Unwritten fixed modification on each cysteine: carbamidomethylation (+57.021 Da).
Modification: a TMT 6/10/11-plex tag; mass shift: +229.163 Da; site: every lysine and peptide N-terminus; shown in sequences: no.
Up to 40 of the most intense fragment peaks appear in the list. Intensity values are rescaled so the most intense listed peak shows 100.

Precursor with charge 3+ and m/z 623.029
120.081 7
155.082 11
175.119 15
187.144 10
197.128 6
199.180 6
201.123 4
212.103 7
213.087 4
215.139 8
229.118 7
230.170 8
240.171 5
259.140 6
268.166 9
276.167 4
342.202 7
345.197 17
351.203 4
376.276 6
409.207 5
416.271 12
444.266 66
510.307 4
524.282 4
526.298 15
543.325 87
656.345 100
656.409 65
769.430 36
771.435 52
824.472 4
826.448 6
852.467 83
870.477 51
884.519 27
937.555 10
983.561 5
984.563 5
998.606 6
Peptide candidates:
1) DVPDLTLIDLPGITR: secure
Matched intensity: 91%; Backbone bonds with an ion: 11 of 14; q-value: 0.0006; Source protein: Interferon-induced GTP-binding protein Mx1 (MX1, P20591)
Peaks accounted for:
656.345 → b4
543.325 → y5
852.467 → b6-H2O
444.266 → b2
656.409 → y6
771.435 → y7
870.477 → b6
769.430 → b5
884.519 → y8
345.197 → b1
175.119 → y1
526.298 → y5-NH3
416.271 → a2
155.082 → internal PG
187.144 → internal LT-CO
268.166 → internal LPG
215.139 → internal LT
230.170 → whole tag
342.202 → internal LID
229.118 → internal DL
259.140 → y2-NH3
197.128 → internal VP
984.563 → b7 isotope
983.561 → b7
213.087 → internal PD
276.167 → y2
201.123 → internal DL-CO

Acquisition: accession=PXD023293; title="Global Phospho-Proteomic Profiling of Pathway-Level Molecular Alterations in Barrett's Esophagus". Sampled organism(s): Homo sapiens. Sample conditions: material: esophageal biopsy; multiplexed: Barrett's esophagus, paired adjacent normal and non-Barrett's control biopsies. The peptides result from digestion with trypsin. Source instrument: Q Exactive HF-X. These are deconvoluted peaks, so an ion of higher charge, the precursor included, can appear at its 1+ m/z.